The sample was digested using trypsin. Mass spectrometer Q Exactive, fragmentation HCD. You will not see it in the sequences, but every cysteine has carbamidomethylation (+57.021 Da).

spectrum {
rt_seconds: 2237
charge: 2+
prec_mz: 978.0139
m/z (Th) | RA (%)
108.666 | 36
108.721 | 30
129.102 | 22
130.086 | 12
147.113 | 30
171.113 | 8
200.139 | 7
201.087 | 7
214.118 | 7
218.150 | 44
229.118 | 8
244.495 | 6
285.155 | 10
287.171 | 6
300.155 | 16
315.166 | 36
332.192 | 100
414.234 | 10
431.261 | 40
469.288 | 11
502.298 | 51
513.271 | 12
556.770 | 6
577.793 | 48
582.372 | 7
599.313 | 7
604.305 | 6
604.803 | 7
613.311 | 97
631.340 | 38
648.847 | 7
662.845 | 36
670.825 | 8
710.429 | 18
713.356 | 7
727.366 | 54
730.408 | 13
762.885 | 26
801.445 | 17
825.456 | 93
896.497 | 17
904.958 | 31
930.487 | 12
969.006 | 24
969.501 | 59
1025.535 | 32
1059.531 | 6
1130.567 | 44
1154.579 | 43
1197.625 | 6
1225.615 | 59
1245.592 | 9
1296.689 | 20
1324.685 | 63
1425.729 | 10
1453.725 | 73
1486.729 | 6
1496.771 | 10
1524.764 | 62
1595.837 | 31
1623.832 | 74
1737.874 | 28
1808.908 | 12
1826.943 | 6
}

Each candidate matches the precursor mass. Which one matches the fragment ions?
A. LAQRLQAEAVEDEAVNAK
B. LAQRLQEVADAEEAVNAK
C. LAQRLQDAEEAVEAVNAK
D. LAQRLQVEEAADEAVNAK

Candidate C.

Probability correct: 99%
Fragment assignments: 129.102 = y1-H2O, 130.086 = y1-NH3, 147.113 = y1, 171.113 = int. AV, 200.139 = y2-H2O, 201.087 = int. AE, 214.118 = int. VN, 218.150 = y2, 229.118 = int. VE, 285.155 = int. AVN, 300.155 = int. EAV, 315.166 = y3-NH3, 332.192 = y3, 414.234 = y4-NH3, 431.261 = y4, 469.288 = b4, 502.298 = y5, 513.271 = b9 2+, 577.793 = b10 2+, 582.372 = b5, 604.305 = b11-H2O 2+, 604.803 = b11-NH3 2+, 613.311 = b11 2+, 631.340 = y6, 662.845 = b12 2+, 710.429 = b6, 727.366 = b13 2+, 730.408 = y7, 762.885 = b14 2+, 801.445 = y8, 825.456 = b7, 896.497 = b8, 904.958 = b17 2+, 930.487 = y9, 969.006 = precursor-H2O 2+, 969.501 = precursor-NH3 2+, 1025.535 = b9, 1059.531 = y10, 1130.567 = y11, 1154.579 = b10, 1197.625 = a11, 1225.615 = b11, 1245.592 = y12, 1296.689 = a12, 1324.685 = b12, 1425.729 = a13, 1453.725 = b13, 1486.729 = y14, 1496.771 = a14, 1524.764 = b14, 1595.837 = a15, 1623.832 = b15, 1737.874 = b16, 1808.908 = b17